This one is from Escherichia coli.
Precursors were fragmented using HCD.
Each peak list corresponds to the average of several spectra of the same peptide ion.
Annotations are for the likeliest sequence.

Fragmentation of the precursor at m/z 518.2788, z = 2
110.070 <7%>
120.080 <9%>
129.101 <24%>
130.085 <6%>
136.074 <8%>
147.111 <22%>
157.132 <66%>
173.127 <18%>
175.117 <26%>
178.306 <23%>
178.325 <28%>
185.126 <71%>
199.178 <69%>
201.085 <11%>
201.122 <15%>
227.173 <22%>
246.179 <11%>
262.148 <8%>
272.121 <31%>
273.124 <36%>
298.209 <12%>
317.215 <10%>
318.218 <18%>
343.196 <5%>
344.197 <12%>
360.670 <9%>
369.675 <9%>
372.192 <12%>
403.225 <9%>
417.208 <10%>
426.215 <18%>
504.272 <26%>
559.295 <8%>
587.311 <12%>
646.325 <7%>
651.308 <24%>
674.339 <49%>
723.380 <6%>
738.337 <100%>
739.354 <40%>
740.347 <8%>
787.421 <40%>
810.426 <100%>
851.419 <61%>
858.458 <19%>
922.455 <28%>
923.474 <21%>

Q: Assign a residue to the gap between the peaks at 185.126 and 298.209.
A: Difference 113.083, in line with leucine or isoleucine (L/I) (residue mass 113.084).

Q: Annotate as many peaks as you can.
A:
175.117	y1
403.225	y3
504.272	y4
651.308	y5
738.337	y6
369.675	y6²⁺
851.419	y7
426.215	y7²⁺
922.455	y8
185.126	b2
298.209	b3
587.311	y5-CH4SO
674.339	y6-CH4SO
360.670	y6-H2O²⁺
787.421	y7-CH4SO
417.208	y7-H2O²⁺
858.458	y8-CH4SO
157.132	a2
173.127	internal-LS-CO
201.122	internal-LS
923.474	y8 M+1

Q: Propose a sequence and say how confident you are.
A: LALSM[Oxidation]TIDR - 0.99

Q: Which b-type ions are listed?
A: b2 and b3.

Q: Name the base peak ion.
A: m/z 738.337 corresponds to y6, i.e. the last 6 residues (SMTIDR), charge 1+.